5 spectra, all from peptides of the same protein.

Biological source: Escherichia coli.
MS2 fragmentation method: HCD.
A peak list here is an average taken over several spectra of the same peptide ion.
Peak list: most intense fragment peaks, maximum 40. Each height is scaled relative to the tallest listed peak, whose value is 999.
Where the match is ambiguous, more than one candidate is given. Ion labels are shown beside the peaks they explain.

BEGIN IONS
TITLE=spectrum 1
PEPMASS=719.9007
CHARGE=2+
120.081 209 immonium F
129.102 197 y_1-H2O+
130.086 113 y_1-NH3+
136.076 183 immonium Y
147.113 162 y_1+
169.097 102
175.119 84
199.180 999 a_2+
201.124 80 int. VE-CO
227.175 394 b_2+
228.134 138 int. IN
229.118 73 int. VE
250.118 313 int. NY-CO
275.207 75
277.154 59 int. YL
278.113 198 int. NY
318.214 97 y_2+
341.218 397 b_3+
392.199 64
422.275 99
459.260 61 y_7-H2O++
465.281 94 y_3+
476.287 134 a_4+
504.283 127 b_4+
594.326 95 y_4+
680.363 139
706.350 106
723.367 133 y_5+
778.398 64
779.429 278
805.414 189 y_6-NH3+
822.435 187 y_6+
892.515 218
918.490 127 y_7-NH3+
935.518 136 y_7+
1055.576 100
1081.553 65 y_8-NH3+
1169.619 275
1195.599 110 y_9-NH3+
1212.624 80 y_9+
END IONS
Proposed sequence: LINYLVEEFK[+43.0058]K (prob. 99%)

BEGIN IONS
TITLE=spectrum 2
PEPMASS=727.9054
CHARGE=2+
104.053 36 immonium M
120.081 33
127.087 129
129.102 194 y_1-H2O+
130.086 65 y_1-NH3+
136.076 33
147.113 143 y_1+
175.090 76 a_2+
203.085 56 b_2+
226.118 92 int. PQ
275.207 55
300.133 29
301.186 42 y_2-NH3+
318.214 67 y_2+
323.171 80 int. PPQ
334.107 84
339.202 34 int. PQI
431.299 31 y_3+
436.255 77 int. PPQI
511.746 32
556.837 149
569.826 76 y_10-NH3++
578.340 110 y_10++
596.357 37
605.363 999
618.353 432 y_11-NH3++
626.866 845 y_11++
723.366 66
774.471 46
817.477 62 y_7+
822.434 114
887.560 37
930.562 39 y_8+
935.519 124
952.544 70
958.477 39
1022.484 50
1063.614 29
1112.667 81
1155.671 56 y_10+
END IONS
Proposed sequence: MAPPQISAEVLK[+43.0058]K (prob. 98%)

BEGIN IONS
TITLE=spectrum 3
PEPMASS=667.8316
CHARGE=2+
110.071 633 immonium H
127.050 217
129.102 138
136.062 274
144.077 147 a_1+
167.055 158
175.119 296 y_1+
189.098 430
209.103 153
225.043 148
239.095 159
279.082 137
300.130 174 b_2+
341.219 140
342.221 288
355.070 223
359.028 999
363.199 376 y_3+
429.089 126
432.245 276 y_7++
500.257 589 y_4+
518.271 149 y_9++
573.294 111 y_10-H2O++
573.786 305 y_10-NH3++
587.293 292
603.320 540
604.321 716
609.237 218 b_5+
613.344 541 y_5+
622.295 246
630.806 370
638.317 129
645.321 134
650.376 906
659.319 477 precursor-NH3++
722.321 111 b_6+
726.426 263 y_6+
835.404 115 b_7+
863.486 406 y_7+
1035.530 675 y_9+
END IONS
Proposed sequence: [+57.0215]-NQGDHLLHSTR (prob. 99%)

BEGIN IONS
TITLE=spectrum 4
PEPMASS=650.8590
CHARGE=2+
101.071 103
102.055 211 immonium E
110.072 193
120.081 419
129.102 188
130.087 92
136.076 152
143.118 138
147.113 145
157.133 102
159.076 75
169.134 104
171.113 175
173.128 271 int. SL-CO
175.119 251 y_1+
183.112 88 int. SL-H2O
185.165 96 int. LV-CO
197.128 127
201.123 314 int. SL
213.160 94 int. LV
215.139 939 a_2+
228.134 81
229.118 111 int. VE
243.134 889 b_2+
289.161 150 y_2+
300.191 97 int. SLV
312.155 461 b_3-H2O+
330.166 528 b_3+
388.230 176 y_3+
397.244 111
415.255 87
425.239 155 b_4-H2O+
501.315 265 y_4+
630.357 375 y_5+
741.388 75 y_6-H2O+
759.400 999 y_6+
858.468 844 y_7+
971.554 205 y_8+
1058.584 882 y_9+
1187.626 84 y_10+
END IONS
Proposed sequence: LESLVED[+14.0157]LVNR (prob. 95%)

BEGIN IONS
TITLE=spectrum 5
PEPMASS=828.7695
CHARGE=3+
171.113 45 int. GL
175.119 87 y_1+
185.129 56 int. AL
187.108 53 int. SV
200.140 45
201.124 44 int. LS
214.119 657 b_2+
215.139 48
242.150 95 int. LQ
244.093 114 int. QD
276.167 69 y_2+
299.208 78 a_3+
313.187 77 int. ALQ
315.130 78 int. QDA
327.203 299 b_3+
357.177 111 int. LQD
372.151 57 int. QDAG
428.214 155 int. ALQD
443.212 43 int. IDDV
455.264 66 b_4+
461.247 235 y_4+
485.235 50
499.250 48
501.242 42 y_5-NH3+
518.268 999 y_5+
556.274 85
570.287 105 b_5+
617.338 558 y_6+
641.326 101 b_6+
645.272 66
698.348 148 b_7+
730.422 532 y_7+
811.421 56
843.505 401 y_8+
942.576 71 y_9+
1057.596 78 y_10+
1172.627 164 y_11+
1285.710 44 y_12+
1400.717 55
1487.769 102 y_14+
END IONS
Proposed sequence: [+43.0058]-VALQDAGLSVSDIDDVILVGGQTR (prob. 99%)

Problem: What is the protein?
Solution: Chaperone protein DnaK (dnaK, P0A6Y8).

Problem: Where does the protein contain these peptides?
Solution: MAPPQISAEVLKK (110-122), LINYLVEEFKK (236-246), LESLVEDLVNR (305-315), VALQDAGLSVSDIDDVILVGGQTR (322-345), NQGDHLLHSTR (537-547).

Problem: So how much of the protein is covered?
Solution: 70 of the 638 residues, or 11%.